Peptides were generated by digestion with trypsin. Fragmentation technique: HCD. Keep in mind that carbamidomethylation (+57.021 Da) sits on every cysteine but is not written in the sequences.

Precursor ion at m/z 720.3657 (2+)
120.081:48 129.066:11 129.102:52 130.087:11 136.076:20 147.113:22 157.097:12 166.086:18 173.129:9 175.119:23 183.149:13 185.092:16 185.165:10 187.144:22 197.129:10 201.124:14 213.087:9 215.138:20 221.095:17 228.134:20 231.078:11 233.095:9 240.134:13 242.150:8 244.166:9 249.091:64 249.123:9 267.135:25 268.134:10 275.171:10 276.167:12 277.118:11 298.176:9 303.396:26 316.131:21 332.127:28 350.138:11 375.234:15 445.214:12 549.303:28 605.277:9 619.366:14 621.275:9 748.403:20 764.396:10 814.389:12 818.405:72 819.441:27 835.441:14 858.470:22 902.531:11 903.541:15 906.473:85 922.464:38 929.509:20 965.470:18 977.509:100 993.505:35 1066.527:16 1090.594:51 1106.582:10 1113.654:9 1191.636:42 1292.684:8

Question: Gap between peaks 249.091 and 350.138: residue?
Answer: Subtraction gives 101.047, which matches the residue mass of threonine (T) (101.048).

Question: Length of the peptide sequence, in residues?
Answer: 13 amino acid residues.

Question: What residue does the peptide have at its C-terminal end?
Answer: R, arginine.

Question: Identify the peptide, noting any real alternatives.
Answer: {"M(+15.99)TTLASAEMIVTR": "almost certain"}

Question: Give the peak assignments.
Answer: y1 175.119, y2 276.167, y3 375.234, y5 619.366, y6 748.403, y7 819.441, y8 906.473, y9 977.509, y10 1090.594, y11 1191.636, y12 1292.684, b2 249.091, b3 350.138, b2-CH4SO 185.092, b2-H2O 231.078, b3-H2O 332.127, b4-H2O 445.214, a2 221.095

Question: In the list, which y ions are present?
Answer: y1, y2, y3, y5, y6, y7, y8, y9, y10, y11 and y12.

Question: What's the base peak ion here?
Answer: For m/z 977.509, the assignment is y9: the last 9 residues (ASAEMIVTR), charge 1+.

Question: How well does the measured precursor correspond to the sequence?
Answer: Theoretical m/z = 720.3653, thus error = +0.6 ppm.

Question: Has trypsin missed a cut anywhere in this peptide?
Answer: None present.